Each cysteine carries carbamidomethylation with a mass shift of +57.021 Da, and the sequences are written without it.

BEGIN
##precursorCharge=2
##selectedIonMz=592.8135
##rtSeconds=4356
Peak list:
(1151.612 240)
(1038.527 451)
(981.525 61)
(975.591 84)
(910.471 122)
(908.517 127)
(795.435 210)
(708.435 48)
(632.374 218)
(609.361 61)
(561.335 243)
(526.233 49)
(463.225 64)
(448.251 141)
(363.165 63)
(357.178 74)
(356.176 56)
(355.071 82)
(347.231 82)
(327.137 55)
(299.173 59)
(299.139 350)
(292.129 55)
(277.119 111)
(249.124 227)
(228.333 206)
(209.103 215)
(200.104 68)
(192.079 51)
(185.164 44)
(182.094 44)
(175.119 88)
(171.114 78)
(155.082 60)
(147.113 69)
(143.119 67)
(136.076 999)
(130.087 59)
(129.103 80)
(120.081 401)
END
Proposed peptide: FEAEVYVLSK (confidence 99%)
Modifications: none
Formula: C56H85N11O17
Monoisotopic mass: 1183.6125 Da
Mass error: -0.0 ppm
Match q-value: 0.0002
Taxon: Kingella kingae
Neutral mass: 1183.612 Da
Marked peaks:
  120.08 imm. F
  129.10 y1-H2O
  130.09 y1-NH3
  136.08 imm. Y
  147.11 y1
  249.12 a2
  277.12 b2
  347.23 y3
  463.23 internal-AEVY
  609.36 y5
  708.44 y6
  908.52 y8
  1038.53 b9

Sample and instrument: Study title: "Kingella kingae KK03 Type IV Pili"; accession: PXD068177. Sampled organism(s): Kingella kingae PYKK081. Proteomic identification of proteins in purified type IV pili from wild-type Kingella kingae strain KK03, used to find the minor pilins that make up the pilus. A single pilus preparation was analysed; the rest of the study used genetics, adherence, motility and transformation assays. Experimental condition: strain: KK03; genotype: wild type; material: purified type IV pili; medium: chocolate agar. Peptides were produced with trypsin as the protease. Acquisition instrument: Orbitrap Exploris 480.